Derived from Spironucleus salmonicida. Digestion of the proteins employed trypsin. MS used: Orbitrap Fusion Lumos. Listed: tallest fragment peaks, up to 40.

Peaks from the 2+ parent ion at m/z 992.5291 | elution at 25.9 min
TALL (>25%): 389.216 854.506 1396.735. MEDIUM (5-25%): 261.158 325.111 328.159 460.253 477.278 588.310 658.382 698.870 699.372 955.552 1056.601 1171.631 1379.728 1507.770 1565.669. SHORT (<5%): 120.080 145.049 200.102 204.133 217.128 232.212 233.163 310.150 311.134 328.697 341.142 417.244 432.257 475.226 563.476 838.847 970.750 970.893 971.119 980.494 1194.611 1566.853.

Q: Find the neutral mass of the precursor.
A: 1983.044 Da, from (m/z − 1.00728) × 2.

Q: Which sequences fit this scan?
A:
1) FLQAQPQDTTPVLQNVGK	secure

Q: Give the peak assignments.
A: 120.080 imm. F, 200.102 internal-QA, 204.133 y(2), 233.163 a(2), 261.158 b(2), 328.159 internal-QAQ, 341.142 internal-PQD, 389.216 b(3), 417.244 y(4), 432.257 a(4), 460.253 b(4), 588.310 b(5), 658.382 y(6), 698.870 y(13)²⁺, 699.372 y(13)²⁺ M+1, 854.506 y(8), 955.552 y(9), 1056.601 y(10), 1171.631 y(11), 1396.735 y(13), 1507.770 y(14)-NH3

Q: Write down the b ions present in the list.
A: b2, b3, b4 and b5.

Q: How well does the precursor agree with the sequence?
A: Since the calculated m/z is 992.5285, the error works out to +0.6 ppm.

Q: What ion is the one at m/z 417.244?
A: m/z 417.244 is y(4): the last 4 residues (NVGK), charge 1+.

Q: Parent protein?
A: glutamate--tRNA ligase (SS50377_11077, V6LYG6), residues 142 to 159.